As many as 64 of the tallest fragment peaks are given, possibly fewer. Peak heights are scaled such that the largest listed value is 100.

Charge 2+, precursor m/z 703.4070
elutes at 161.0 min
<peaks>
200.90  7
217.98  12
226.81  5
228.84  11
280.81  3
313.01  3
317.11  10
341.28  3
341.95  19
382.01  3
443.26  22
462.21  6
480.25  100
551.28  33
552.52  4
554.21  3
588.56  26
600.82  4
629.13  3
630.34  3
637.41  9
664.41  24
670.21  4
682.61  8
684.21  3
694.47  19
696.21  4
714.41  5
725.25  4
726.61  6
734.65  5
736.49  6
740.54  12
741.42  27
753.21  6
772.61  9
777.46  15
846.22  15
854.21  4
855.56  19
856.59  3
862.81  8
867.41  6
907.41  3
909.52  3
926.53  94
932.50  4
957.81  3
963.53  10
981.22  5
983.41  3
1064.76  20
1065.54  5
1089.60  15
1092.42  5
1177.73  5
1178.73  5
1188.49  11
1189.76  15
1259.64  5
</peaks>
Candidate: DLITGELIAYVAK [0.99]
Modified residues: none
Calculated monoisotopic mass: 1404.7864 Da
Share of listed intensity explained: 60%
Bond coverage: 10 of 12
Measured neutral mass: 1404.799 Da
Order not fixed by the main ion series: D1-L2, G5-E6
Fragment assignments:
<peaks>
200.90  7 [n/a]
217.98  12 [y2]
226.81  5 [n/a]
228.84  11 [n/a]
280.81  3 [n/a]
313.01  3 [n/a]
317.11  10 [y3]
341.28  3 [n/a]
341.95  19 [n/a]
382.01  3 [n/a]
443.26  22 [b4]
462.21  6 [y4-H2O]
480.25  100 [y4]
551.28  33 [y5]
552.52  4 [n/a]
554.21  3 [n/a]
588.56  26 [n/a]
600.82  4 [n/a]
629.13  3 [n/a]
630.34  3 [n/a]
637.41  9 [n/a]
664.41  24 [y6]
670.21  4 [n/a]
682.61  8 [n/a]
684.21  3 [n/a]
694.47  19 [p-H2O^2]
696.21  4 [n/a]
714.41  5 [a7]
725.25  4 [n/a]
726.61  6 [n/a]
734.65  5 [n/a]
736.49  6 [n/a]
740.54  12 [n/a]
741.42  27 [n/a]
753.21  6 [n/a]
772.61  9 [n/a]
777.46  15 [y7]
846.22  15 [n/a]
854.21  4 [n/a]
855.56  19 [b8]
856.59  3 [b8 isotope]
862.81  8 [n/a]
867.41  6 [n/a]
907.41  3 [n/a]
909.52  3 [b9-NH3]
926.53  94 [b9]
932.50  4 [n/a]
957.81  3 [n/a]
963.53  10 [y9]
981.22  5 [n/a]
983.41  3 [n/a]
1064.76  20 [y10]
1065.54  5 [n/a]
1089.60  15 [b10]
1092.42  5 [n/a]
1177.73  5 [y11]
1178.73  5 [n/a]
1188.49  11 [b11]
1189.76  15 [n/a]
1259.64  5 [b12]
</peaks>

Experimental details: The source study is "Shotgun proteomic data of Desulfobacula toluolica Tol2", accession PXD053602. The material is from Desulfobacula toluolica Tol2. Recorded for this sample: strain: Tol2; material: cells. Protein cleavage by trypsin. Spectrometer: Bruker Daltonics amaZon series. Fragment m/z values are accurate only to about 0.5.